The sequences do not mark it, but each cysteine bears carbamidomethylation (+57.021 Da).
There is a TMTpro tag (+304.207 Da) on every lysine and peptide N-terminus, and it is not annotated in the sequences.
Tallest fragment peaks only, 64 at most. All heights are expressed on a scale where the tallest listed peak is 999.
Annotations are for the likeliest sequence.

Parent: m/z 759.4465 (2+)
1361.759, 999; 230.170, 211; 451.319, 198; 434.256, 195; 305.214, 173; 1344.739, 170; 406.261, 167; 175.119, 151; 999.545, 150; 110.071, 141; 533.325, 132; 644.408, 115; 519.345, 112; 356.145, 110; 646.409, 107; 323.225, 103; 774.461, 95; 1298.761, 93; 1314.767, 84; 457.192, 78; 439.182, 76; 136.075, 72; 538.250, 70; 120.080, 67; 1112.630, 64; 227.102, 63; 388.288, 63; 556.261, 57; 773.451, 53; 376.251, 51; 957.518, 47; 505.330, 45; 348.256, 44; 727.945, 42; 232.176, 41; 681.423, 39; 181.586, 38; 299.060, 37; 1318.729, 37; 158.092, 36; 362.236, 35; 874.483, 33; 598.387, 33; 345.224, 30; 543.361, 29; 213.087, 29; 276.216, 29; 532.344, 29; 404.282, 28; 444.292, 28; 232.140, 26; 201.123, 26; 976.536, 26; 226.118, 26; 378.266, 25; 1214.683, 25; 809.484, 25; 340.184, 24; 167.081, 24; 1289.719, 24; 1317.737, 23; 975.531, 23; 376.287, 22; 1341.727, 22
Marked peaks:
y1 175.119
y2 232.140
y3 345.224
y4 444.292
y5 543.361
y6 644.408
y7 773.451
y9 999.545
y10 1112.630
b1 406.261
b2 519.345
b5 874.483
b6 975.531
y1-17 158.092
b3-18 598.387
b6-18 957.518
a1 378.266
internal LPE 340.184
internal PEE 356.145
internal PEET 457.192
internal PEETV 556.261
intact tag 305.214
b6 iso1 976.536
Assignment: TLPEETVVIGR (confidence 0.99)
Elemental formula: C61[13C]7H117N15[15N]2O21
Calculated mass: 1516.8785 Da
Precursor error: -0.1 ppm
Bonds covered: 9 of 10
Protein: F-box only protein 6 (Fbxo6, Q9QZN4)
Position in protein: 261-271
Neutral mass: 1516.878 Da

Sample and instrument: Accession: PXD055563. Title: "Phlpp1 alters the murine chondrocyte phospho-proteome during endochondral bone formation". Sample species: Mus musculus. Recorded for this sample: material: chondrocytes; extract: total protein (unenriched); fraction: 09. The digest was prepared with trypsin. The mass spectrometer used for acquisition was Orbitrap Fusion Lumos.